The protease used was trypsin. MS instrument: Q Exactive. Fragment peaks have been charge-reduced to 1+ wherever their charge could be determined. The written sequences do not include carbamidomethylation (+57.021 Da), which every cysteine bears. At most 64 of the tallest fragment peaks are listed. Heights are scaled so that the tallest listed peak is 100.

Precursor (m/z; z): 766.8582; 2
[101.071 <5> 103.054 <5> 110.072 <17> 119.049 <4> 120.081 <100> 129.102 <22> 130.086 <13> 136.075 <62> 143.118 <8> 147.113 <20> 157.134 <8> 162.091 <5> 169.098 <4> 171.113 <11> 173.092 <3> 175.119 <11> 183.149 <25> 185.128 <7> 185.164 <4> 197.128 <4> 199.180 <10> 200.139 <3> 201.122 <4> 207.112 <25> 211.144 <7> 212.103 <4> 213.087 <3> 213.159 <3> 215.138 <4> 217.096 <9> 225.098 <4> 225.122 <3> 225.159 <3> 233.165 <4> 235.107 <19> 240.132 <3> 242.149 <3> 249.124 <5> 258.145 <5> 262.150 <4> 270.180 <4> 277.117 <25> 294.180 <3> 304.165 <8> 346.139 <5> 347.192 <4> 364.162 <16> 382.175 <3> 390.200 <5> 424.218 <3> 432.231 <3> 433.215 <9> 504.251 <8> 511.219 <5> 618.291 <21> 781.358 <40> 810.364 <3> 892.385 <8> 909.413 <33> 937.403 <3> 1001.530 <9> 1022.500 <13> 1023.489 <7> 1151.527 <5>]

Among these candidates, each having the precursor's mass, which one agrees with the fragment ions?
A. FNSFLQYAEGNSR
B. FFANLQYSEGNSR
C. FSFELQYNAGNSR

FSFELQYNAGNSR, labeled C. Counting the matched b and y ions gives 3 for A, 3 for B and 11 for C.

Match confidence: 0.99
Annotation: {"y1": 175.119, "y2": 262.150, "y4": 433.215, "y5": 504.251, "y6": 618.291, "y7": 781.358, "y8": 909.413, "y9": 1022.500, "b2": 235.107, "b3": 382.175, "b4": 511.219, "y8-NH3": 892.385, "b2-H2O": 217.096, "b3-H2O": 364.162, "a2": 207.112, "int(LQ)": 242.149, "int(FE-CO)": 249.124, "int(FE)": 277.117, "int(FEL)": 390.200, "imm Q": 101.071, "imm F": 120.081, "imm Y": 136.075}